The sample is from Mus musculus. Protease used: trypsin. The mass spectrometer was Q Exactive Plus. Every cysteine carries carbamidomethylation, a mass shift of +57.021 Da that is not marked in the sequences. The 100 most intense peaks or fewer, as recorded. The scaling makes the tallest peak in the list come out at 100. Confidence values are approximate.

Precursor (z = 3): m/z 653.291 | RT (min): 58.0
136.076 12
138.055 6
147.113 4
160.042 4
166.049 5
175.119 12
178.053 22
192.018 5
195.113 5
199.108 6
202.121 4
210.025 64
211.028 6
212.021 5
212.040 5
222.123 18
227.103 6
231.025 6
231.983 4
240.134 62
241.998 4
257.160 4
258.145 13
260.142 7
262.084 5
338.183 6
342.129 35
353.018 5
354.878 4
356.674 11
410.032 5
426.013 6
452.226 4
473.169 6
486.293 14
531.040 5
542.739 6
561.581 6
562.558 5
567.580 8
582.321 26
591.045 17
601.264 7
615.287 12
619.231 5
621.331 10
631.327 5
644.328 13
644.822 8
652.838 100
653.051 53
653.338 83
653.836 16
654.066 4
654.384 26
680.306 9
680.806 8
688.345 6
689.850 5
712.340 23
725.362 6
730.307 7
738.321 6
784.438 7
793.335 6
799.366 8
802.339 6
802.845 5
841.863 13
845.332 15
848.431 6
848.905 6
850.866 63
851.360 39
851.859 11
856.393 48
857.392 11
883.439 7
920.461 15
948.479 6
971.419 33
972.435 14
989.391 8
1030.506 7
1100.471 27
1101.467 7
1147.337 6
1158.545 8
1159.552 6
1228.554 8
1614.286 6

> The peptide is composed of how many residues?
It has 16 residues.

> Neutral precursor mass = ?
The calculation (m/z − 1.00728) × 3 returns 1956.851 Da.

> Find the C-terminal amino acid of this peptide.
Arginine, symbol R.

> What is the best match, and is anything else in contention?
EKPEDMKEN(deam)GSPYNYR - 99%

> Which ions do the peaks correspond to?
{"175.119": "y1", "338.183": "y2", "452.226": "y3", "615.287": "y4", "712.340": "y5", "356.674": "y5++", "799.366": "y6", "856.393": "y7", "971.419": "y8", "1100.471": "y9", "1228.554": "y10", "680.306": "y11++", "802.339": "y13++", "850.866": "y14++", "567.580": "y14+++", "258.145": "b2", "730.307": "b6", "793.335": "y13-H2O++", "841.863": "y14-H2O++", "240.134": "b2-H2O", "542.739": "b9-H2O++", "199.108": "internal PE-CO", "227.103": "internal PE", "260.142": "internal MK", "342.129": "internal PED", "473.169": "internal PEDM", "601.264": "internal PEDMK", "136.076": "imm Y", "680.806": "y11++ isotope", "802.845": "y13++ isotope", "851.360": "y14++ isotope", "851.859": "y14++ 2nd isotope", "857.392": "y7 isotope", "1101.467": "y9 isotope"}